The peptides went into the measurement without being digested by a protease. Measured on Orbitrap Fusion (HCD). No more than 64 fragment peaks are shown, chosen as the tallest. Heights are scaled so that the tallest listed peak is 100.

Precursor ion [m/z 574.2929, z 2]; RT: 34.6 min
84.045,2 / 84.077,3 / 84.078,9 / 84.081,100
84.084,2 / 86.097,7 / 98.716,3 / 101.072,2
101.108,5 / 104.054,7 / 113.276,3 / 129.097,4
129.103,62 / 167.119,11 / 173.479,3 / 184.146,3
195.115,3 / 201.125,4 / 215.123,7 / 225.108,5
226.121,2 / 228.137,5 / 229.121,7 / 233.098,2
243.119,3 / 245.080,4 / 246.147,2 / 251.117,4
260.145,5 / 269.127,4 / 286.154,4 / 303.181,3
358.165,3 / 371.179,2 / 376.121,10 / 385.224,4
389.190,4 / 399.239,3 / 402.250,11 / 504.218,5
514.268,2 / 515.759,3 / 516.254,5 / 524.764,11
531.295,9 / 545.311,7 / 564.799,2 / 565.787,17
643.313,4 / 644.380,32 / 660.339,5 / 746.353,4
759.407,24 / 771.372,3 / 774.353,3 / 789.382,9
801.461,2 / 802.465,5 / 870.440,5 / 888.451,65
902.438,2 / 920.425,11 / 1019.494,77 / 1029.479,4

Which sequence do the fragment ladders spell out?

The precursor at m/z 574.2929 with charge 2+ has a neutral mass of 1146.571 Da.

y ions read from the C-terminal end; the starting point is water plus a proton (19.018):
y2 246.147: +227.129 = a gap that fits A + R, or L/I + N, or Q + V (order open)
y3 402.250: +156.103 = R
y4 531.295: +129.045 = E
y5 644.380: +113.085 = L/I
y6 759.407: +115.027 = D
y7 888.451: +129.044 = E
y8 1019.494: +131.043 = M
From: last y ion; to: whole peptide (MH+); difference: 128.08 = K

b fragments, read from the N-terminus, starting with one proton (1.007):
b2 260.145: +259.138 = a gap that fits K + M (order open)
b3 389.190: +129.045 = E
b4 504.218: +115.028 = D
b6 746.353: +242.135 = a gap that fits E + L/I, or K + N (order open)
The last b ion falls 383.21 short of MH+ minus water, which corresponds to a gap (residues unknown)

What the steps support is KMEDLER[227.129]; they leave the rest open. Any L could be I.

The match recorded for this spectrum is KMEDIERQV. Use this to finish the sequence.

227.129 = QV (calculated 227.127)
The peptide's calculated mass is 1146.570 Da.

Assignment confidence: 0.99
Matched peaks:
m/z 84.045: imm E-H2O
m/z 84.081: imm K-NH3
m/z 86.097: imm L/I
m/z 101.072: imm Q
m/z 101.108: a1
m/z 104.054: imm M
m/z 228.137: y2-H2O
m/z 229.121: y2-NH3
m/z 243.119: b2-NH3
m/z 245.080: internal ED
m/z 246.147: y2
m/z 260.145: b2
m/z 286.154: internal ER
m/z 358.165: internal EDI
m/z 371.179: b3-H2O
m/z 376.121: internal MED
m/z 385.224: y3-NH3
m/z 389.190: b3
m/z 399.239: internal IER
m/z 402.250: y3
m/z 504.218: b4
m/z 514.268: y4-NH3
m/z 515.759: b8²⁺
m/z 531.295: y4
m/z 565.787: precursor-NH3²⁺
m/z 644.380: y5
m/z 746.353: b6
m/z 759.407: y6
m/z 870.440: y7-H2O
m/z 888.451: y7
m/z 1019.494: y8